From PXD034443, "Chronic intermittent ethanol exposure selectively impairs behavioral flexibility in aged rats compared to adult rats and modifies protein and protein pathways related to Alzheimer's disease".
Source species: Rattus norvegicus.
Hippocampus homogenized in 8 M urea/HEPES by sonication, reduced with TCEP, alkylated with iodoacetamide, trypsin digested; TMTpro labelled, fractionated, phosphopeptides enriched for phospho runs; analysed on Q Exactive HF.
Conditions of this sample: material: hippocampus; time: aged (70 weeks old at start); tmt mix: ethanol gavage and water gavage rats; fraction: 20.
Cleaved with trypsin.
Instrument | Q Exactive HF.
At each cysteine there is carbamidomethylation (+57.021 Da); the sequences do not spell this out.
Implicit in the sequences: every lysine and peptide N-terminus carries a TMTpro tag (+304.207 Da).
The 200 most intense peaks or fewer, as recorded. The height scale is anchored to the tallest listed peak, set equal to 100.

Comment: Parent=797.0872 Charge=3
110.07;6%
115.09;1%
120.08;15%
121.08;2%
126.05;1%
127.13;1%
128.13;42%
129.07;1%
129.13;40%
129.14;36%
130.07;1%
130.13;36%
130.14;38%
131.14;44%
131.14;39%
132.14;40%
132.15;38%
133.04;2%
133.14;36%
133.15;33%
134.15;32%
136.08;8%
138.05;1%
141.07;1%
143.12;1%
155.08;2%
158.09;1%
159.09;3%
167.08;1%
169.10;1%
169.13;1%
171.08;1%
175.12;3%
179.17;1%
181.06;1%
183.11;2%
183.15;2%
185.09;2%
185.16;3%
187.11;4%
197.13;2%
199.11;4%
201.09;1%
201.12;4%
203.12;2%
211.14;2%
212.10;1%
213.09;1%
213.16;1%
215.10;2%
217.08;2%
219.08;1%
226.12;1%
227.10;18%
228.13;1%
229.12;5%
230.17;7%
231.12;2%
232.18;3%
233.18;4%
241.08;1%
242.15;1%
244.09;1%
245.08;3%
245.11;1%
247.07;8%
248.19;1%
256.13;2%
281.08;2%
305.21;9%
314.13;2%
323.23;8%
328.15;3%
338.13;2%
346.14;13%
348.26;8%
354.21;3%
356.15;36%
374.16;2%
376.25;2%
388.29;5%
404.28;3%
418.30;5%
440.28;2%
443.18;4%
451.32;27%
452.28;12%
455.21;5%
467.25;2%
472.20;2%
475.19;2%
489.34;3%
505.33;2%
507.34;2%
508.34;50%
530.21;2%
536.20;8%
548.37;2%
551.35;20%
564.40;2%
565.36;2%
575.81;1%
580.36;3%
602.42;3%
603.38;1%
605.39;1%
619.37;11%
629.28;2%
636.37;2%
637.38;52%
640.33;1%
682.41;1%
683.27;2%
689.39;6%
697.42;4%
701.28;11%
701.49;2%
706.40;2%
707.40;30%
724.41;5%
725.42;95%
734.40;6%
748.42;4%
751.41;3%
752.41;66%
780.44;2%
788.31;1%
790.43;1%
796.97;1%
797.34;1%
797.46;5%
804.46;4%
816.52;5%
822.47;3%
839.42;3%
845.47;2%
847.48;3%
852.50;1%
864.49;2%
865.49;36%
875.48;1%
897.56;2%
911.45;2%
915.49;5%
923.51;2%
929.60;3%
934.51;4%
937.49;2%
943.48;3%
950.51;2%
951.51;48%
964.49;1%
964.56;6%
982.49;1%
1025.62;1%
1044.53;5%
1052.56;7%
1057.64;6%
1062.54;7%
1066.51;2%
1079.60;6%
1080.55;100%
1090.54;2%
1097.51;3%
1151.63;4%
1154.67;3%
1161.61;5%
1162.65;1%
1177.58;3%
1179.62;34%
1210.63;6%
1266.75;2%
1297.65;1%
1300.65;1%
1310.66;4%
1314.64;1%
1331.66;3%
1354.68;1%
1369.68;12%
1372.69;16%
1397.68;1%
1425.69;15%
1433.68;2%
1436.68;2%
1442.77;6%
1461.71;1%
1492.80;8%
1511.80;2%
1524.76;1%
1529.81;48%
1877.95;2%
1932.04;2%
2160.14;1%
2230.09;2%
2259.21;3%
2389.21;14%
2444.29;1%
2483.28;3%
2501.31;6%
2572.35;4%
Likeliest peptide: FVSSPEEVMDVIDEGK
Estimated probability: 99%
Modifications: only the fixed ones
Molecular formula: C93[13C]14H171N19[15N]4O35S
Intensity explained: 76%
Protein: Kinesin heavy chain isoform 5C (Kif5c, P56536)
Location: 173-188
Species: Rattus norvegicus
Residues the ladder does not order: none
Explained peaks:
120.08	immonium F
121.08	immonium F 13C
127.13	reporter
128.13	reporter
129.13	reporter
129.14	reporter
130.13	reporter
130.14	reporter
131.14	reporter
131.14	reporter
132.14	reporter
132.15	reporter
133.14	reporter
133.15	reporter
134.15	reporter
167.08	int(SP-H2O)
169.10	int(VS-H2O)
185.09	int(SP)
185.16	int(VI-CO)
187.11	int(VS)
199.11	int(PE-CO)
201.12	int(EV-CO)
203.12	int(VM-CO)
213.16	int(VI)
215.10	int(DV)
217.08	int(DE-CO)
219.08	int(MD-CO)
227.10	int(PE)
229.12	int(EV)
231.12	int(VM)
245.08	int(DE)
247.07	int(MD)
305.21	tag ion
314.13	int(SPE)
338.13	int(PEE-H2O)
346.14	int(VMD)
356.15	int(PEE)
443.18	int(SPEE)
451.32	y1
452.28	b1
455.21	int(PEEV)
475.19	int(EVMD)
508.34	y2
551.35	b2
619.37	y3-H2O
637.38	y3
697.42	a4
701.28	int(PEEVMD)
707.40	b4-H2O
725.42	b4
734.40	y4-H2O
752.41	y4
804.46	b5-H2O
822.47	b5
847.48	y5-H2O
865.49	y5
923.51	a6
951.51	b6
964.56	y6
1052.56	a7
1062.54	b7-H2O
1079.60	y7
1080.55	b7
1151.63	a8
1161.61	b8-H2O
1179.62	b8
1210.63	y8
1310.66	b9
1425.69	b10
1524.76	b11